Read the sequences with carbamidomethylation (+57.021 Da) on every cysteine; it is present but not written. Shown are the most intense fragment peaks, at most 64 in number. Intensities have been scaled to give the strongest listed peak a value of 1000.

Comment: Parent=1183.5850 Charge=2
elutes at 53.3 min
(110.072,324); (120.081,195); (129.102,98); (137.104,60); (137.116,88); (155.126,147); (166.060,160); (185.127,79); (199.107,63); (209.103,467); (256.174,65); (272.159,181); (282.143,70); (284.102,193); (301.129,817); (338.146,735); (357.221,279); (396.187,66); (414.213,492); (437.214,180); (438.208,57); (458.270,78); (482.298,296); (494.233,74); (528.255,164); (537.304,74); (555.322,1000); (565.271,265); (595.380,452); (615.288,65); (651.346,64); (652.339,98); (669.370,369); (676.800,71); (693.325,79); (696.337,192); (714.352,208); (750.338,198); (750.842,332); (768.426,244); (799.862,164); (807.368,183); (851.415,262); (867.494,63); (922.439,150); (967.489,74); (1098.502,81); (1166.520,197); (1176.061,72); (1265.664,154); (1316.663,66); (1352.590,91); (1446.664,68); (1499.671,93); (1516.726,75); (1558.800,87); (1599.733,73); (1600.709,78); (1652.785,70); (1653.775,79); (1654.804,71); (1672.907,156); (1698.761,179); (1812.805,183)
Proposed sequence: YHINSVHAEDWFVVNPTTTK[+8.0142] (confidence 99%)
PTMs: a heavy SILAC label on K20; Calculated mass: 2365.1582 Da; Error: -1.2 ppm; Share of listed intensity explained: 69%; Cleavages seen: 17 of 19; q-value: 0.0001; Source protein: Zinc finger protein 512 (ZNF512, Q96ME7); Protein's organism: Homo sapiens
Peaks accounted for: Imm-H (110.072) | Imm-F (120.081) | y1-H2O (137.116) | y1 (155.126) | internal PT (199.107) | internal HA (209.103) | y2 (256.174) | b2 (301.129) | internal HAE (338.146) | y3 (357.221) | b3 (414.213) | internal VHAE (437.214) | internal NSVH (438.208) | y4 (458.270) | b4 (528.255) | y5-H2O (537.304) | y5 (555.322) | b5 (615.288) | y6-H2O (651.346) | y6-NH3 (652.339) | y6 (669.370) | b11++ (676.800) | b6-H2O (696.337) | b6 (714.352) | b12++ (750.338) | b12++ 13C (750.842) | y7 (768.426) | b13++ (799.862) | b7 (851.415) | y8 (867.494) | b8 (922.439) | b10 (1166.520) | b11 (1352.590) | b12 (1499.671) | y14 (1652.785) | y14 13C (1653.775)

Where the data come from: organism=Homo sapiens. Conditions of this sample: strain: HEK293T; material: nuclear extract pull-down; extract: mononucleosome pull-down, in-gel digest; bait: H2AK119ub1 mononucleosome and unmodified H2A mononucleosome mixed. Proteins were cut into peptides with trypsin. Recorded with HCD fragmentation (instrument: Q Exactive).